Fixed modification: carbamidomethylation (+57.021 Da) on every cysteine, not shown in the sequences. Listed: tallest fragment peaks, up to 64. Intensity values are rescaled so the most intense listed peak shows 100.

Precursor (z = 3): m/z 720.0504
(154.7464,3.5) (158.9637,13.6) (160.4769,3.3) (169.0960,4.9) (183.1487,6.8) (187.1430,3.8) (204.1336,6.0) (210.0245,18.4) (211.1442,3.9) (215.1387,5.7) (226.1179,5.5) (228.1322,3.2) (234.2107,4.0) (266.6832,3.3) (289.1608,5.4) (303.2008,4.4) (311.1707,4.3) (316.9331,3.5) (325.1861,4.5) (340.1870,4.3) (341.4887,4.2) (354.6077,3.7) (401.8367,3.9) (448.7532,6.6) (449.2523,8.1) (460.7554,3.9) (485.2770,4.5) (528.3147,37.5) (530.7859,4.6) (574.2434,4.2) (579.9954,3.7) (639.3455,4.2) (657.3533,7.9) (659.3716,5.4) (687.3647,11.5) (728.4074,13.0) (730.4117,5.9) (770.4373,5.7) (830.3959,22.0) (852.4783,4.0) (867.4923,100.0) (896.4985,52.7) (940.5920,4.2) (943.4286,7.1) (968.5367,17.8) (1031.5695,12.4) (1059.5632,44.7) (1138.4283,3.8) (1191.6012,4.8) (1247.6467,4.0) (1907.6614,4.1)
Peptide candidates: {"YPRPTLPAYMTPIEPQVGK": "near certain"}
Modifications: none
Calculated mass: 2157.1292 Da
Backbone bonds with an ion: 10 of 18
Protein: Ammonia-monooxygenase subunit A (amoA, F4N9Y5)
Residues: 156-174
Taxon: Nitrososphaera viennensis
Measured neutral mass: 2157.129 Da
Fragment assignments: 867.49: y8; 896.50: b8; 1059.56: b9; 528.31: y5; 968.54: y9; 728.41: b6; 1031.57: a9; 657.35: y6; 183.15: int. LP-CO; 448.75: b8++; 204.13: y2; 770.44: y7; 215.14: int. TL; 226.12: int. PQ; 169.10: int. PA; 325.19: int. PQV; 303.20: y3; 340.19: int. PIE; 639.35: y6-H2O; 211.14: int. LP; 187.14: int. TL-CO; 228.13: int. QV

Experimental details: Sample organism: Nitrososphaera viennensis EN76. Sample conditions: strain: EN76; material: membrane fraction; medium: freshwater medium with ammonium chloride and pyruvate; setting: continuous bioreactor culture; extract: n-dodecyl-beta-D-maltoside solubilised membrane proteins, gel bands. Digestion: trypsin. Instrument of acquisition: Q Exactive HF. Fragment peaks have been charge-reduced to 1+ wherever their charge could be determined.